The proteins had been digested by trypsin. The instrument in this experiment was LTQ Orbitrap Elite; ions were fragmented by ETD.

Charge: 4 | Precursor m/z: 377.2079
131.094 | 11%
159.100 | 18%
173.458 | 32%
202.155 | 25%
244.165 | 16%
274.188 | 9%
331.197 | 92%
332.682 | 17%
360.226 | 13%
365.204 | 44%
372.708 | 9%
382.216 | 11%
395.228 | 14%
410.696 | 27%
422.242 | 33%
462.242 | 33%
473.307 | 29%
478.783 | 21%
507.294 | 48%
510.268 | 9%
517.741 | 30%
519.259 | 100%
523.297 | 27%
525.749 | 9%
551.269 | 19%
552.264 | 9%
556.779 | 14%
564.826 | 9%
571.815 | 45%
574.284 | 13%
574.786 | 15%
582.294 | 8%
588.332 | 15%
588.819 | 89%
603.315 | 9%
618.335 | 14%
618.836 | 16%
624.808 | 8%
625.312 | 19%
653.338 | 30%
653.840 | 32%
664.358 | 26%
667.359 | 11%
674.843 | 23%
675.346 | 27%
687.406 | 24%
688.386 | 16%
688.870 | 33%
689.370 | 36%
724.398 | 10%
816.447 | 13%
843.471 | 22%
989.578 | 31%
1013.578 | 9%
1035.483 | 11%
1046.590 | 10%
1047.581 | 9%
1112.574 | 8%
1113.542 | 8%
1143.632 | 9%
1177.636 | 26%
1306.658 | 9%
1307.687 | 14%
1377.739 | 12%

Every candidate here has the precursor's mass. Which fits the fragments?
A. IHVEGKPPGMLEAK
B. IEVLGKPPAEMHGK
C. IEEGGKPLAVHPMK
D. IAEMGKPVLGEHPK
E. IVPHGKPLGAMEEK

Option D: IAEMGKPVLGEHPK. Tally of matched c and z ions: 2 for A, 2 for B, 2 for C, 21 for D and 2 for E.

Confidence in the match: 99%
Ion assignments: 131.094 -> z1, 202.155 -> c2, 244.165 -> y2, 331.197 -> c3, 332.682 -> z6²⁺, 365.204 -> z3, 372.708 -> c7²⁺, 382.216 -> z7²⁺, 422.242 -> c8²⁺, 462.242 -> c4, 478.783 -> c9²⁺, 507.294 -> c10²⁺, 510.268 -> y4, 519.259 -> c5, 523.297 -> z10²⁺, 551.269 -> z5, 571.815 -> c11²⁺, 588.819 -> z11²⁺, 653.338 -> z12²⁺, 653.840 -> z12²⁺ isotope, 664.358 -> z6, 688.870 -> c13²⁺, 689.370 -> c13²⁺ isotope, 843.471 -> c8, 989.578 -> z9+H, 1013.578 -> c10, 1177.636 -> z11+H